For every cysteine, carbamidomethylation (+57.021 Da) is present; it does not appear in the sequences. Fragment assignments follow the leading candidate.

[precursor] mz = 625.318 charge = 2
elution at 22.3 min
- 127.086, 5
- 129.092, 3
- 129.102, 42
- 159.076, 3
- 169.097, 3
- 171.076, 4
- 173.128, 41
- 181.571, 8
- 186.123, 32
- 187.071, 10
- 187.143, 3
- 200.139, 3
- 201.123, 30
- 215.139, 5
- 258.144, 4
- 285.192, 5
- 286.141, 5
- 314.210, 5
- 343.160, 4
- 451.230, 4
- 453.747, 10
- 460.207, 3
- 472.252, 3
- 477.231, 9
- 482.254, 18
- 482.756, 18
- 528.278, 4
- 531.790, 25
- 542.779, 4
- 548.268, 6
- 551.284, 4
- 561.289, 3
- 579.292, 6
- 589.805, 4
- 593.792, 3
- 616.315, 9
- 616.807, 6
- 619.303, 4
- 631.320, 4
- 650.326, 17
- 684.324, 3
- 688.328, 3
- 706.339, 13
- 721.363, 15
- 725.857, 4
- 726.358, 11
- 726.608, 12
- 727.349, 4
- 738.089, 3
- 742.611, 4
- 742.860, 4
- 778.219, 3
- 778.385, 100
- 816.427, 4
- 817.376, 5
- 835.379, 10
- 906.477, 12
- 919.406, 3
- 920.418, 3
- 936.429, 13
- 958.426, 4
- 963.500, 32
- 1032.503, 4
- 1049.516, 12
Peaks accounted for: 477.23: y4+, 548.27: y5+, 619.30: y6+, 706.34: y7+, 835.38: y8+, 936.43: y9+, 1049.52: y10+, 201.12: b2+, 314.21: b3+, 460.21: y4-NH3+, 688.33: y7-H2O+, 817.38: y8-H2O+, 919.41: y9-NH3+, 173.13: a2+, 616.32: prec-H2O++, 616.81: prec-NH3++
First choice: TVLTESAAKNTD
P(correct): 99%
Calculated monoisotopic mass: 1248.6198 Da
Intensity explained: 26%
From protein: Neurofilament light polypeptide (NEFL, P07196)
Species: Homo sapiens
Observed mass: 1248.621 Da
Specificity: one end was not made by the enzyme
Residues the ladder does not order: T1-V2, K9-D12

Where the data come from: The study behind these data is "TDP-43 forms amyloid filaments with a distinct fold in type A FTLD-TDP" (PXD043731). Sample origin: Homo sapiens. Protein cleavage by chymotrypsin. Fragment spectra were generated by HCD and measured on Orbitrap Eclipse.